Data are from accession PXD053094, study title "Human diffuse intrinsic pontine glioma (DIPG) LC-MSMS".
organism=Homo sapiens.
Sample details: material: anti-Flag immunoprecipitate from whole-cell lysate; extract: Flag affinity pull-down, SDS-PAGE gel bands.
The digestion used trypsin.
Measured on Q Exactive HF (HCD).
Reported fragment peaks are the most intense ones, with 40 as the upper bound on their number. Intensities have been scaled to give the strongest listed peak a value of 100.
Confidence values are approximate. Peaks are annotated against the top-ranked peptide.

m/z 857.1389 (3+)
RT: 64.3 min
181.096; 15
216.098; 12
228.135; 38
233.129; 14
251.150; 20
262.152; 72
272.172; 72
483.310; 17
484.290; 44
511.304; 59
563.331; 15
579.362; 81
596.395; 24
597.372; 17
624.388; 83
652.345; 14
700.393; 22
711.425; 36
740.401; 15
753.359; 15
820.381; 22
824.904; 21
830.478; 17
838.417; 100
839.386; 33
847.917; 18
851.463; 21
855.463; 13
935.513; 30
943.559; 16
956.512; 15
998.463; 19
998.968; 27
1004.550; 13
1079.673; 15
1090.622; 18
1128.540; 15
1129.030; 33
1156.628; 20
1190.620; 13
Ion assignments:
y2 +PR	272.172
y5 +PPI	579.362
y7 +NH	830.478
y8 +L	943.559
y9 +F	1090.622
y16++	935.513
b5	563.331
b6 +H	700.393
b13++	740.401
parent-NH3+++	851.463
int. PQAINQ	652.345
Plausible peptides:
- LLAHQHPQAINQQFLNHPPIPR (prob. 90%)
Chemical formula: C117H181N37O29 | Calculated mass: 2568.3826 Da | Error: +4.8 ppm | Intensity explained: 27% | Bonds covered: 7 of 21 | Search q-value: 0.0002 | Protein match: DNA-binding protein SATB2 (SATB2, Q9UPW6) | Protein's organism: Homo sapiens | Neutral mass: 2568.395 Da | Order not shown by the fragments: L1-Q5, P7-Q13, N16-H17, P18-I20, P21-R22